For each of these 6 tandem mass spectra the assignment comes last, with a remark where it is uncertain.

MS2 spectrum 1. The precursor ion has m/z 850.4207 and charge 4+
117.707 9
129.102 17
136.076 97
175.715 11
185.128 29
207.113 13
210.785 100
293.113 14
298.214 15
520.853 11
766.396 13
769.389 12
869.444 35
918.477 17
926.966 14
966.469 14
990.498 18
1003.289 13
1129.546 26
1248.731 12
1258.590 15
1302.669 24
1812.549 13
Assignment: KLDQM[+15.9949]VTGQHQGVVAQVAAYEYAELDDLYK
Estimated confidence: toss-up
Annotation:
117.707 9 ?
129.102 17 y1-H2O
136.076 97 imm. Y
175.715 11 ?
185.128 29 ?
207.113 13 ?
210.785 100 ?
293.113 14 ?
298.214 15 ?
520.853 11 ?
766.396 13 y6
769.389 12 b14^2+
869.444 35 ?
918.477 17 b17^2+
926.966 14 ?
966.469 14 y8
990.498 18 ?
1003.289 13 ?
1129.546 26 y9
1248.731 12 ?
1258.590 15 y10
1302.669 24 ?
1812.549 13 ?

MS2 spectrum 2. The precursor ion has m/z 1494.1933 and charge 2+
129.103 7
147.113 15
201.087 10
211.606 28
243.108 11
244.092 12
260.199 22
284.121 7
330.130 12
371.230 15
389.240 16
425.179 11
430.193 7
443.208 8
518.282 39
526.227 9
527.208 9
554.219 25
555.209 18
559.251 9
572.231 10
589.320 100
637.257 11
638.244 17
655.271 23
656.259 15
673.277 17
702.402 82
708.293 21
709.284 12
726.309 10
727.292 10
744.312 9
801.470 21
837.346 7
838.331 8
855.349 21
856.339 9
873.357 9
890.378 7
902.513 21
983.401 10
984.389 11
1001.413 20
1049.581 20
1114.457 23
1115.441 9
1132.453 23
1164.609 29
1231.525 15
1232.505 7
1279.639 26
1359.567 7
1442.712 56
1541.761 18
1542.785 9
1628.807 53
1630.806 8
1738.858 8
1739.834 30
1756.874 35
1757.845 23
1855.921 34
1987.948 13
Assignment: EAAGNETAEQMVQSVYDDFTVIAEELK
Estimated confidence: near certain
Modifications: none
Protein match: General stress protein 20U (dps, P80879)
Position in protein: 82-108
Annotation:
129.103 7 y1-H2O
147.113 15 y1
201.087 10 b2
211.606 28 ?
243.108 11 AGN internal
244.092 12 NE internal
260.199 22 y2
284.121 7 ?
330.130 12 AEE internal
371.230 15 y3-H2O
389.240 16 y3
425.179 11 b5-H2O
430.193 7 TAEQ internal
443.208 8 ?
518.282 39 y4
526.227 9 ?
527.208 9 ?
554.219 25 b6-H2O
555.209 18 b6-NH3
559.251 9 ?
572.231 10 b6
589.320 100 y5
637.257 11 ?
638.244 17 ?
655.271 23 b7-H2O
656.259 15 b7-NH3
673.277 17 b7
702.402 82 y6
708.293 21 ?
709.284 12 ?
726.309 10 b8-H2O
727.292 10 b8-NH3
744.312 9 b8
801.470 21 y7
837.346 7 ?
838.331 8 ?
855.349 21 b9-H2O
856.339 9 b9-NH3
873.357 9 b9
890.378 7 ?
902.513 21 y8
983.401 10 b10-H2O
984.389 11 b10-NH3
1001.413 20 b10
1049.581 20 y9
1114.457 23 b11-H2O
1115.441 9 b11-NH3
1132.453 23 b11
1164.609 29 y10
1231.525 15 b12
1232.505 7 ?
1279.639 26 y11
1359.567 7 b13
1442.712 56 y12
1541.761 18 y13
1542.785 9 ?
1628.807 53 y14
1630.806 8 ?
1738.858 8 y15-H2O
1739.834 30 y15-NH3
1756.874 35 y15
1757.845 23 ?
1855.921 34 y16
1987.948 13 ?

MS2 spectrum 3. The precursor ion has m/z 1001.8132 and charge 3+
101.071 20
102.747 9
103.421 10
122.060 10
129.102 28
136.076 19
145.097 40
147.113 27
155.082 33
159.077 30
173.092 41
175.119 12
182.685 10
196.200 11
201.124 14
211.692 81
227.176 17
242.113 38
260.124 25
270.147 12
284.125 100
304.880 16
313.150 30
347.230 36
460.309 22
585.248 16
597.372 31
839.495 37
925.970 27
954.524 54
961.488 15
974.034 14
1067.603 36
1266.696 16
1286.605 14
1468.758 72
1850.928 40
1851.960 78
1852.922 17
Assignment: TASASC[+71.0371]LM[+15.9949]TEAPGEVSDAQLDELHLSIK
Estimated confidence: very likely
Protein match: Aspartate--tRNA(Asp/Asn) ligase (aspS, O32038)
Position in protein: 560-587
Annotation:
101.071 20 imm. Q
102.747 9 ?
103.421 10 ?
122.060 10 ?
129.102 28 y1-H2O
136.076 19 ?
145.097 40 a2
147.113 27 y1
155.082 33 b2-H2O
159.077 30 AS internal
173.092 41 b2
175.119 12 ?
182.685 10 ?
196.200 11 ?
201.124 14 LS internal
211.692 81 ?
227.176 17 ?
242.113 38 b3-H2O
260.124 25 b3
270.147 12 ?
284.125 100 PGE internal
304.880 16 ?
313.150 30 b4-H2O
347.230 36 y3
460.309 22 y4
585.248 16 PGEVSD internal
597.372 31 y5
839.495 37 y7
925.970 27 y17^2+
954.524 54 y8
961.488 15 y18^2+
974.034 14 ?
1067.603 36 y9
1266.696 16 y11
1286.605 14 ?
1468.758 72 y13
1850.928 40 y17
1851.960 78 ?
1852.922 17 ?

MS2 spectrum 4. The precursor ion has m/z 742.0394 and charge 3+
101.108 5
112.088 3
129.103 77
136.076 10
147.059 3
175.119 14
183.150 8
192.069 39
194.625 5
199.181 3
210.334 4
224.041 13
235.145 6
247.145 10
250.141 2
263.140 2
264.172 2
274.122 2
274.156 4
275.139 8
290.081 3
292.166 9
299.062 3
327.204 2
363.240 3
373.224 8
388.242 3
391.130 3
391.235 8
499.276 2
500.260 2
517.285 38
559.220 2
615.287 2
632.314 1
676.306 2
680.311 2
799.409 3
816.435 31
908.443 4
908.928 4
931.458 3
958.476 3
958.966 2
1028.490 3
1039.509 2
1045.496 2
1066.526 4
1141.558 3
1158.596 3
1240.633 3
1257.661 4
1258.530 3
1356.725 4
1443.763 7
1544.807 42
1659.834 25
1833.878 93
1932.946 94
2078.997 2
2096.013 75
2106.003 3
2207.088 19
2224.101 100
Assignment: KYVC[+71.0371]DTSVVLNDALDEGRR
Estimated confidence: very likely
Protein match: Adenylosuccinate synthetase (purA, P29726)
Position in protein: 198-216
Annotation:
101.108 5 a1
112.088 3 imm. R-NH3
129.103 77 ?
136.076 10 imm. Y
147.059 3 ?
175.119 14 y1
183.150 8 ?
192.069 39 ?
194.625 5 y3^2+
199.181 3 ?
210.334 4 ?
224.041 13 ?
235.145 6 YV-CO internal
247.145 10 ?
250.141 2 y4-H2O^2+
263.140 2 YV internal
264.172 2 a2
274.122 2 VC[+71.0371] internal
274.156 4 b2-H2O
275.139 8 b2-NH3
290.081 3 C[+71.0371]D internal
292.166 9 b2
299.062 3 ?
327.204 2 VLN internal
363.240 3 a3
373.224 8 b3-H2O
388.242 3 y3
391.130 3 C[+71.0371]DT internal
391.235 8 b3
499.276 2 y4-H2O
500.260 2 y4-NH3
517.285 38 y4
559.220 2 ?
615.287 2 y5-NH3
632.314 1 y5
676.306 2 ?
680.311 2 b5
799.409 3 y7-NH3
816.435 31 y7
908.443 4 y16-H2O^2+
908.928 4 y16-NH3^2+
931.458 3 y8
958.476 3 ?
958.966 2 ?
1028.490 3 ?
1039.509 2 y18-H2O^2+
1045.496 2 y9
1066.526 4 b9
1141.558 3 y10-NH3
1158.596 3 y10
1240.633 3 y11-NH3
1257.661 4 y11
1258.530 3 ?
1356.725 4 y12
1443.763 7 y13
1544.807 42 y14
1659.834 25 y15
1833.878 93 y16
1932.946 94 y17
2078.997 2 y18-NH3
2096.013 75 y18
2106.003 3 ?
2207.088 19 ?
2224.101 100 precursor

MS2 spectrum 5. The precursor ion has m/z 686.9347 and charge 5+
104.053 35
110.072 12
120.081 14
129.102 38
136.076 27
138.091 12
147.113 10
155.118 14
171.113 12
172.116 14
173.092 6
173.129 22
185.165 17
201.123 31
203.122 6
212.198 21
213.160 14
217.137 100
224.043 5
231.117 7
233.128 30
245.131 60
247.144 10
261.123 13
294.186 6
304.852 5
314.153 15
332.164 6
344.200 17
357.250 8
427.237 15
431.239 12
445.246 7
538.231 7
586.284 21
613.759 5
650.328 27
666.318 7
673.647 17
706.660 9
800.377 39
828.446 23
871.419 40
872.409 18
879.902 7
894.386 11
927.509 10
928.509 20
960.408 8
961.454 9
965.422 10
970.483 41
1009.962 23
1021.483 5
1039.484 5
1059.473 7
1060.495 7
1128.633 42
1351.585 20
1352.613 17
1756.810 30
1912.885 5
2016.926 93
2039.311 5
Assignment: KAEEAGVDAVMLVTPYYNKPSQEGMYQHFK
Estimated confidence: very likely
Modifications: none
Protein match: 4-hydroxy-tetrahydrodipicolinate synthase (dapA, Q04796)
Position in protein: 92-121
Annotation:
104.053 35 imm. M
110.072 12 imm. H
120.081 14 imm. F
129.102 38 y1-H2O
136.076 27 imm. Y
138.091 12 ?
147.113 10 y1
155.118 14 ?
171.113 12 ?
172.116 14 ?
173.092 6 ?
173.129 22 ?
185.165 17 ?
201.123 31 ?
203.122 6 ?
212.198 21 ?
213.160 14 ?
217.137 100 ?
224.043 5 ?
231.117 7 ?
233.128 30 ?
245.131 60 ?
247.144 10 ?
261.123 13 ?
294.186 6 y2
304.852 5 ?
314.153 15 ?
332.164 6 ?
344.200 17 VML internal
357.250 8 ?
427.237 15 ?
431.239 12 y3
445.246 7 MLVT internal
538.231 7 PYYN internal
586.284 21 b6
613.759 5 ?
650.328 27 ?
666.318 7 ?
673.647 17 ?
706.660 9 y17^3+
800.377 39 b8
828.446 23 ?
871.419 40 b9
872.409 18 ?
879.902 7 ?
894.386 11 ?
927.509 10 ?
928.509 20 ?
960.408 8 ?
961.454 9 ?
965.422 10 ?
970.483 41 b10
1009.962 23 ?
1021.483 5 ?
1039.484 5 y8
1059.473 7 y17^2+
1060.495 7 ?
1128.633 42 ?
1351.585 20 y11
1352.613 17 ?
1756.810 30 y14
1912.885 5 ?
2016.926 93 y16
2039.311 5 ?

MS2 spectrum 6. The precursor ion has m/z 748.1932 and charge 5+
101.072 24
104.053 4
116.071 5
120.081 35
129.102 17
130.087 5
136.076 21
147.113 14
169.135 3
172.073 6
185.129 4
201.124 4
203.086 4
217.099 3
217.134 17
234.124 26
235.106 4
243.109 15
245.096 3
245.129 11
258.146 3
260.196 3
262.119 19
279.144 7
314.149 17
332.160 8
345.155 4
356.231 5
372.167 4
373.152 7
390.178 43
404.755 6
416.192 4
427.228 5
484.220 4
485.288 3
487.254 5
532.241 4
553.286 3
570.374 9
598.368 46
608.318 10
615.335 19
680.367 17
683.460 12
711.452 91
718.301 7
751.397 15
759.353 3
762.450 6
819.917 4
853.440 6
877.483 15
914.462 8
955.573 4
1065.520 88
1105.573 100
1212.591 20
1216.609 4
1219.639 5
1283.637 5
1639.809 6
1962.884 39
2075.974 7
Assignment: RNITILPFSAENIKPGM[+15.9949]TVIAGNAFPDTHPEIEK
Estimated confidence: very likely
Modifications: oxidation on M17
Protein match: UDP-N-acetylmuramate--L-alanine ligase (murC, P40778)
Position in protein: 46-79
Annotation:
101.072 24 ?
104.053 4 imm. M
116.071 5 ?
120.081 35 imm. F
129.102 17 y1-H2O
130.087 5 y1-NH3
136.076 21 ?
147.113 14 y1
169.135 3 ?
172.073 6 ?
185.129 4 ?
201.124 4 ?
203.086 4 ?
217.099 3 ?
217.134 17 ?
234.124 26 ?
235.106 4 ?
243.109 15 AGN internal
245.096 3 ?
245.129 11 ?
258.146 3 y2-H2O
260.196 3 ?
262.119 19 ?
279.144 7 ?
314.149 17 AGNA internal
332.160 8 PFS internal
345.155 4 ?
356.231 5 b6^2+
372.167 4 ?
373.152 7 ?
390.178 43 GNAF internal
404.755 6 b7^2+
416.192 4 ?
427.228 5 y7^2+
484.220 4 ?
485.288 3 b4
487.254 5 ?
532.241 4 PFSAE internal
553.286 3 ?
570.374 9 a5
598.368 46 b5
608.318 10 ?
615.335 19 y5
680.367 17 ?
683.460 12 a6
711.452 91 b6
718.301 7 ?
751.397 15 ?
759.353 3 ?
762.450 6 ?
819.917 4 y15^2+
853.440 6 y7
877.483 15 ?
914.462 8 ?
955.573 4 b8
1065.520 88 y9
1105.573 100 ?
1212.591 20 y10
1216.609 4 ?
1219.639 5 ?
1283.637 5 y11
1639.809 6 ?
1962.884 39 ?
2075.974 7 ?

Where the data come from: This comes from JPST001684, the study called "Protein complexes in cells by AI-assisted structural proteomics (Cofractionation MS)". Sample origin: Bacillus subtilis subsp. subtilis str. 168. Digestion was done with trypsin. For these measurements the instrument was Q Exactive.